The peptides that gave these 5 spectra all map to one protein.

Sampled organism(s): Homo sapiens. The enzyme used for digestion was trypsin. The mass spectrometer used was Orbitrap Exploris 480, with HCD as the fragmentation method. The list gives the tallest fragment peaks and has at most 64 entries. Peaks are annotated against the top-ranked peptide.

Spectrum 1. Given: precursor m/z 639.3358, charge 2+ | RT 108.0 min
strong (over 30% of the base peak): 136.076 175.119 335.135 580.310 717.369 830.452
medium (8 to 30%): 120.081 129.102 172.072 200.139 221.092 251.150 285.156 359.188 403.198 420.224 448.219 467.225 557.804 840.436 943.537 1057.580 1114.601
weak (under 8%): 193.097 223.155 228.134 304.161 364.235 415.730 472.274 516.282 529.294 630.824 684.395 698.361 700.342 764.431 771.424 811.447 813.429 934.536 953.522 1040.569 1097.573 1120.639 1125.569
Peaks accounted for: y5 717.37; y6 830.45; imm Y 136.08; b3 335.14; y4 580.31; y1 175.12; y3 467.23; a4 420.22; b2 221.09; y5++ 359.19; int. LH 251.15; y7 943.54; int. NI-CO 200.14; y9 1114.60; y9++ 557.80; b4 448.22; int. GNI 285.16; int. GN 172.07; y8 1057.58; int. LH-CO 223.16; y6++ 415.73; int. ILH 364.24; b6 698.36; int. NI 228.13; y5-NH3 700.34; y2 304.16; y8++ 529.29; a2 193.10; precursor-NH3++ 630.82; y7++ 472.27; b7 811.45; y6-NH3 813.43; y9-NH3 1097.57
Peptide: YGNILHLYER [confident, 99%]

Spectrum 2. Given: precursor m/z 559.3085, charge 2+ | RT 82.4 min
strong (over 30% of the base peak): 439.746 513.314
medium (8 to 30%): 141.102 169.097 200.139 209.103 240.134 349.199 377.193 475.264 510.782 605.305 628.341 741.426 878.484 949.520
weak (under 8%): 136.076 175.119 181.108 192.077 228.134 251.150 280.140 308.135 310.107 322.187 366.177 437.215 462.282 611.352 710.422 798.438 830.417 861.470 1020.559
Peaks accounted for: y4 513.31; y7++ 439.75; y6 741.43; b2 169.10; y5 628.34; b6 605.31; y8++ 475.26; y7 878.48; int. AH 209.10; b4 377.19; a2 141.10; a4 349.20; y8 949.52; y9++ 510.78; b3 240.13; y1 175.12; int. HLD 366.18; int. AH-CO 181.11; y9 1020.56; int. HL 251.15; int. AHLD 437.22; int. AAH 280.14; int. AHL 322.19; b8 830.42
Peptide: PAAHLDPQLR [confident, 99%]

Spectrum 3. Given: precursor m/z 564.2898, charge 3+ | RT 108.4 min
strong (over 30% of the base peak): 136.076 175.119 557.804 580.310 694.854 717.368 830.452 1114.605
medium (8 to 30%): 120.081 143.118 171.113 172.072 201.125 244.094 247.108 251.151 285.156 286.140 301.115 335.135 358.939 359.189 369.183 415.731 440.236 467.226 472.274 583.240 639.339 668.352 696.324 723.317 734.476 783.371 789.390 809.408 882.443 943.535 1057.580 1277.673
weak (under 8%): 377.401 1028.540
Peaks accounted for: y5 717.37; y6 830.45; y4 580.31; y9 1114.61; y1 175.12; y11-NH3++ 694.85; imm Y 136.08; y9++ 557.80; y3 467.23; y10++ 639.34; y13++ 789.39; int. GDQ 301.12; y8 1057.58; b2 171.11; y5++ 359.19; a2 143.12; y7++ 472.27; int. GN 172.07; y10 1277.67; int. DQ 244.09; y7 943.54; y6++ 415.73; b3 286.14; int. LH 251.15; int. YGN 335.14; int. GNI 285.16
Peptide: LGDQYGNILHLYER [confident, 99%]

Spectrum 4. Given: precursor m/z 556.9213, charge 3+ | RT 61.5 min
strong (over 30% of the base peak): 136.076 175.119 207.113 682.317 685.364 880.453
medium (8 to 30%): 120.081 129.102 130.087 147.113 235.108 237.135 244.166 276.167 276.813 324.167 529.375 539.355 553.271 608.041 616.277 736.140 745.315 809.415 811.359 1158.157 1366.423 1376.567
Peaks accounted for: imm Y 136.08; y1 175.12; y5 682.32; y6 811.36; b6 745.32; b2 237.14; y4 553.27; b5 616.28; y2 276.17; b3 324.17; b11-NH3 1376.57
Peptide: VHSYEELEENYTR [confident, 99%]

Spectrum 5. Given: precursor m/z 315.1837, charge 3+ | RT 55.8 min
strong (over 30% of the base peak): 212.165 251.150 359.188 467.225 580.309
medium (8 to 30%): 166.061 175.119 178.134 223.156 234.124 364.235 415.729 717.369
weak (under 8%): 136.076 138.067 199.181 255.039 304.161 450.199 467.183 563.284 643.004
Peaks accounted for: y4 580.31; y5++ 359.19; int. LH 251.15; y3 467.23; int. LH-CO 223.16; y1 175.12; y6++ 415.73; b3 364.24; y5 717.37; y2 304.16; imm Y 136.08; a2 199.18; y3-NH3 450.20; y4-NH3 563.28
Peptide: ILHLYER [confident, 99%]

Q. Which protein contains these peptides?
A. Pyruvate carboxylase, mitochondrial (PC, P11498).

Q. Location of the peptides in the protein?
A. VHSYEELEENYTR (207-219), LGDQYGNILHLYER (250-263), YGNILHLYER (254-263), ILHLYER (257-263), PAAHLDPQLR (279-288).

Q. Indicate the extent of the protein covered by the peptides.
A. Of the 1178 residues in the protein, the peptides cover 37, or 3%.